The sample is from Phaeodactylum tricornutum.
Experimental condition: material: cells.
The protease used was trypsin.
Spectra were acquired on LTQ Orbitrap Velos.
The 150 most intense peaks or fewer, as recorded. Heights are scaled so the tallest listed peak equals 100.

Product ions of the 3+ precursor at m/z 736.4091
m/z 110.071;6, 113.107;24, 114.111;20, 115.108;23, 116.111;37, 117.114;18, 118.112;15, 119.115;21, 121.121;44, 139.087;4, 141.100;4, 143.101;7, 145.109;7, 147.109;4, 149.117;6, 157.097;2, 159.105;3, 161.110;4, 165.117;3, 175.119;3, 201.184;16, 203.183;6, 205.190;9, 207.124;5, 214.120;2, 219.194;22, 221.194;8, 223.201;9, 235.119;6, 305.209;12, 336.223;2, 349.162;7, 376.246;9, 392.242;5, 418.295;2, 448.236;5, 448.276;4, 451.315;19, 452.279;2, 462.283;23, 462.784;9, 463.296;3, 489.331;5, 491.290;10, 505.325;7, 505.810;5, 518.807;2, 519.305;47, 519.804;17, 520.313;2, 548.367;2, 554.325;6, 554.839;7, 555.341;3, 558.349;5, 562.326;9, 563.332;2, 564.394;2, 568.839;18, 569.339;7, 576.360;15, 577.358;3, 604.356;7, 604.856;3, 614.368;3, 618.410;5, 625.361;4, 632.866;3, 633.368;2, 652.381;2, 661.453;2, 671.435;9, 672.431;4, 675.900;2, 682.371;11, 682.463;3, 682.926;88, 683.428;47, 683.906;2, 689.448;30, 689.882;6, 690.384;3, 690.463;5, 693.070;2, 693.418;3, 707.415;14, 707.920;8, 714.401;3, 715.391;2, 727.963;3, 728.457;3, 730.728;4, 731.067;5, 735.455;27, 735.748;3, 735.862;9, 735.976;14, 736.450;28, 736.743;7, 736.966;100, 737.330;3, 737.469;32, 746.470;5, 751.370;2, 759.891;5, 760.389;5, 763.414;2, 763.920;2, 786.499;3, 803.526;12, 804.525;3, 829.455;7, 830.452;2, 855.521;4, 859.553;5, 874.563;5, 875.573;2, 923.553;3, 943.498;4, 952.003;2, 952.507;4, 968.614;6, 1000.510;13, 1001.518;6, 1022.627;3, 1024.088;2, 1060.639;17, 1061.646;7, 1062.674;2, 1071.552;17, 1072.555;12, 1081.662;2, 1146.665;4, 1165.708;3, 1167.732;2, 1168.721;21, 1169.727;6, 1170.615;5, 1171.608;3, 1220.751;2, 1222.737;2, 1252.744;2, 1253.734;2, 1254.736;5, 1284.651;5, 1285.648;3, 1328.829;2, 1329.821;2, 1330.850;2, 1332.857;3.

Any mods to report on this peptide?
Yes, it is modified: an iTRAQ 8-plex tag on the N-terminus and an iTRAQ 8-plex tag on K16.

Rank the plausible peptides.
(itraq8)-ALSIPHNVAGNFGACK(itraq8) (0.99)

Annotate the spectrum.
b7++ at 519.305; tag reporter at 121.121; tag reporter at 116.111; b4 at 689.448; tag reporter at 113.107; b6++ at 462.283; tag reporter at 115.108; tag reporter at 119.115; tag reporter at 114.111; y1 at 451.315; b8++ at 568.839; tag reporter at 117.114; b7++ 13C at 519.804; y8 at 1071.552; tag reporter at 118.112; b3 at 576.360; y7 at 1000.510; tag ion at 305.209; y8 13C at 1072.555; y4 at 682.371; b4-H2O at 671.435; b6++ 13C at 462.784; b1 at 376.246; b9++ at 604.356; b8++ 13C at 569.339; y5 at 829.455; int. PHN at 349.162; y2 at 554.325; y7 13C at 1001.518; b11++ at 689.882; Imm-H at 110.071; y9 at 1170.615; y12++ 13C at 760.389; b3-H2O at 558.349; y12++ at 759.891; prec-NH3+++ 13C at 731.067; b2 at 489.331; y10 at 1284.651; y6 at 943.498; y3 at 625.361; prec-NH3+++ at 730.728; y10 13C at 1285.648; b9++ 13C at 604.856; b10++ at 632.866; b3 13C at 577.358; b5 at 786.499; b6 at 923.553; b11++ 13C at 690.384; y9 13C at 1171.608; b12++ 13C at 763.920; b12++ at 763.414; y12-NH3++ at 751.370; y5 13C at 830.452; b10++ 13C at 633.368; a3 at 548.367; a4 at 661.453

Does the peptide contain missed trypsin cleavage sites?
Zero missed sites.

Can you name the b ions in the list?
b1, b2, b3, b4, b5, b6, b7, b8, b9, b10, b11 and b12.

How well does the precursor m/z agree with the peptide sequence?
Against the calculated m/z of 736.4120, the error is -4.0 ppm.

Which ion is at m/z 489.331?
Identity of m/z 489.331: b2 - the first 2 residues (AL), charge 1+.